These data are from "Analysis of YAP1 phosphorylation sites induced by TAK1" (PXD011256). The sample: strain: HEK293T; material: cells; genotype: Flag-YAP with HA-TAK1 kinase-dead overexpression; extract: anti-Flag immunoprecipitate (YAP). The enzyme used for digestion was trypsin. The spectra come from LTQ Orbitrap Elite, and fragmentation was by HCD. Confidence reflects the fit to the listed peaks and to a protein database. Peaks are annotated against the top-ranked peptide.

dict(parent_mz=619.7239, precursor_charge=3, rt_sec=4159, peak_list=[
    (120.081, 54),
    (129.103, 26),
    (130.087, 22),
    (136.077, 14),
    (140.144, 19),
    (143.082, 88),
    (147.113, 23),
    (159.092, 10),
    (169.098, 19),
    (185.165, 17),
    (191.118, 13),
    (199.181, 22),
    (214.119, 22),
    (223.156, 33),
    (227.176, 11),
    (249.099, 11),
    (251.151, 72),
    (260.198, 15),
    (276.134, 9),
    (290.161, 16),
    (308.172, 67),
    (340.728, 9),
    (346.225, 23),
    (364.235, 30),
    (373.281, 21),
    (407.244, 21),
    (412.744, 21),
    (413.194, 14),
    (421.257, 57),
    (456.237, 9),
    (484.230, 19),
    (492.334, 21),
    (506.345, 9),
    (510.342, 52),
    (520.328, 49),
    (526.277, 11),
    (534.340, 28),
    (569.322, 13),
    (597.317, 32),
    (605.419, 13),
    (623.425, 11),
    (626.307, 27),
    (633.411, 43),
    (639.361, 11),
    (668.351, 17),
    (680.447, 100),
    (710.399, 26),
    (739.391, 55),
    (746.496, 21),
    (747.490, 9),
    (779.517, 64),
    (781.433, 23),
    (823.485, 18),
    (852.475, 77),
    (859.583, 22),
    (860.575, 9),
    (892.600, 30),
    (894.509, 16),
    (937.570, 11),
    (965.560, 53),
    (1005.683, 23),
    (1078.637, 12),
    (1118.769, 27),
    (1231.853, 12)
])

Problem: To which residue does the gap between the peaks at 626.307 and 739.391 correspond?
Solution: Spacing 113.084 -> leucine or isoleucine (L/I), residue mass 113.084.

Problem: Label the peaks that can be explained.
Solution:
147.113  y1
260.198  y2
373.281  y3
510.342  y4
623.425  y5
680.447  y6
340.728  y6++
779.517  y7
892.600  y8
1005.683  y9
1118.769  y10
1231.853  y11
143.082  b2
214.119  b3
626.307  b6
739.391  b7
852.475  b8
965.560  b9
1078.637  b10
129.103  y1-H2O
130.087  y1-NH3
492.334  y4-H2O
937.570  a9
199.181  int. LL-CO
223.156  int. HL-CO
227.176  int. LL
251.151  int. HL
276.134  int. FQ
308.172  int. GIH
364.235  int. HLL
407.244  int. VGIH
413.194  int. FQH
421.257  int. GIHL
484.230  int. AFQH
526.277  int. FQHL
120.081  Imm-F

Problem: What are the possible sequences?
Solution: AAAFQHLLLLVGIHLLK (0.99)

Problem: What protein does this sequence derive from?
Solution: Myb-binding protein 1A (MYBBP1A, Q9BQG0), residues 592 to 608.

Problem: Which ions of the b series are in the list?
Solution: b2, b3, b6, b7, b8, b9 and b10.